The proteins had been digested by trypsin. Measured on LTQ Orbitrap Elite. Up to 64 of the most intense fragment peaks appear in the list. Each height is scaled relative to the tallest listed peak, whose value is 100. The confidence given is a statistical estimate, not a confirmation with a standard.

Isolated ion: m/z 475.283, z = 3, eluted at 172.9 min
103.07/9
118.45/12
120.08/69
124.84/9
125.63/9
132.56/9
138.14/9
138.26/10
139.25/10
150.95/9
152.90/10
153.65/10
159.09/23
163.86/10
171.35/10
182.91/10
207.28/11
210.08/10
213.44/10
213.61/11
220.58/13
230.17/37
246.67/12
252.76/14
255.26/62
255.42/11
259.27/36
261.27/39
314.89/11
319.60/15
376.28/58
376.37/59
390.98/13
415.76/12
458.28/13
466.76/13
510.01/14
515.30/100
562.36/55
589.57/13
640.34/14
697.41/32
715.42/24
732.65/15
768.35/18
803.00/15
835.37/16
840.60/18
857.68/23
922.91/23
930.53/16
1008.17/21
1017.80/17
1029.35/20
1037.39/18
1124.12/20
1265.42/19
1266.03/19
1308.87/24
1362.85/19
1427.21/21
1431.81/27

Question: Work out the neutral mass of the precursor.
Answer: The m/z less the proton mass (1.00728), all multiplied by 3, is 1422.827 Da.

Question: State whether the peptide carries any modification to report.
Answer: Affirmative: a TMT 6/10/11-plex tag on the N-terminus and a TMT 6/10/11-plex tag on K8.

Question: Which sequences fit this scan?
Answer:
1) (+229.16)-IGDISFWK(+229.16) - 0.95

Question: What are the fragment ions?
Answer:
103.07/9 ?
118.45/12 ?
120.08/69 Imm-F
124.84/9 ?
125.63/9 ?
132.56/9 ?
138.14/9 ?
138.26/10 ?
139.25/10 ?
150.95/9 ?
152.90/10 ?
153.65/10 ?
159.09/23 Imm-W
163.86/10 ?
171.35/10 ?
182.91/10 ?
207.28/11 ?
210.08/10 ?
213.44/10 ?
213.61/11 ?
220.58/13 ?
230.17/37 cleaved tag
246.67/12 ?
252.76/14 ?
255.26/62 ?
255.42/11 ?
259.27/36 ?
261.27/39 ?
314.89/11 ?
319.60/15 ?
376.28/58 y1+
376.37/59 ?
390.98/13 ?
415.76/12 ?
458.28/13 ?
466.76/13 ?
510.01/14 ?
515.30/100 b3+
562.36/55 y2+
589.57/13 ?
640.34/14 ?
697.41/32 b5-H2O+
715.42/24 b5+
732.65/15 ?
768.35/18 ?
803.00/15 ?
835.37/16 ?
840.60/18 ?
857.68/23 ?
922.91/23 ?
930.53/16 ?
1008.17/21 ?
1017.80/17 ?
1029.35/20 ?
1037.39/18 ?
1124.12/20 ?
1265.42/19 ?
1266.03/19 ?
1308.87/24 ?
1362.85/19 ?
1427.21/21 ?
1431.81/27 ?